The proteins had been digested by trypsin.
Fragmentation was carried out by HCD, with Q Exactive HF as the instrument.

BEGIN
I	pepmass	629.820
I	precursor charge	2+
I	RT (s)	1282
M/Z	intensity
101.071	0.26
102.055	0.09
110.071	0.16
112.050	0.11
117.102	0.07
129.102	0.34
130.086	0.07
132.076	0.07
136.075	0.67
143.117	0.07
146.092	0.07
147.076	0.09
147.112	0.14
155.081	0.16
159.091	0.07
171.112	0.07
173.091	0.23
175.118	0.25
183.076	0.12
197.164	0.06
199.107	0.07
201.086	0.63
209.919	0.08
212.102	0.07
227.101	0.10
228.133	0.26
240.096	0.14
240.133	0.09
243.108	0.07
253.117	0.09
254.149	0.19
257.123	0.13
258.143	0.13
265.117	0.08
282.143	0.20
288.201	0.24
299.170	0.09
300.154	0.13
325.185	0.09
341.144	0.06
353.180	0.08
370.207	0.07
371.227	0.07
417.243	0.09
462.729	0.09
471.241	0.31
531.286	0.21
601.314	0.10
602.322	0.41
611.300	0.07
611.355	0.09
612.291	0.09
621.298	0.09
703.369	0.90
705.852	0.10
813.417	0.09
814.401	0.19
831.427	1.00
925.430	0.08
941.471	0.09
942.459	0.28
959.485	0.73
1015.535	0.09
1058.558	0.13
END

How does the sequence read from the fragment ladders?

The precursor is at m/z 629.820, its charge is 2+, and its neutral mass is 1257.625 Da.

Take water plus a proton (19.018) as the start and read the y series from the C-terminus:
y1 175.118: +156.100 = R
y2 288.201: +113.083 = L/I
y3 417.243: +129.042 = E
y4 531.286: +114.043 = N
y5 602.322: +71.036 = A
y6 703.369: +101.047 = T
y7 831.427: +128.058 = Q
y8 959.485: +128.058 = Q
y9 1058.558: +99.073 = V
From the end of the y ladder to the whole peptide (MH+): 200.07 = perhaps A + E (order unknown)

b ladder, read from the N-terminal end, beginning with a proton (1.007):
b2 201.086: +200.079 = perhaps A + E (order unknown)
b3 300.154: +99.068 = V

That gives <gap 200.079>VQQTANELR; these steps do not settle the rest. Leu and Ile weigh the same, so both are written L.

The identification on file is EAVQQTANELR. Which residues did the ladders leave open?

The gap of 200.079 is EA, calculated 200.080.
Calculated mass 1257.631 Da; observed 1257.625 Da.

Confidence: high
Annotated peaks: 175.118 [y1], 288.201 [y2], 417.243 [y3], 531.286 [y4], 602.322 [y5], 703.369 [y6], 831.427 [y7], 959.485 [y8], 1058.558 [y9], 201.086 [b2], 300.154 [b3], 813.417 [y7-H2O], 814.401 [y7-NH3], 941.471 [y8-H2O], 942.459 [y8-NH3], 471.241 [y8-H2O++], 183.076 [b2-H2O], 282.143 [b3-H2O], 102.055 [a1], 173.091 [a2], 143.117 [int(AV-CO)], 171.112 [int(AV)], 228.133 [int(VQ)], 257.123 [int(QQ)], 299.170 [int(AVQ)], 101.071 [Q immonium]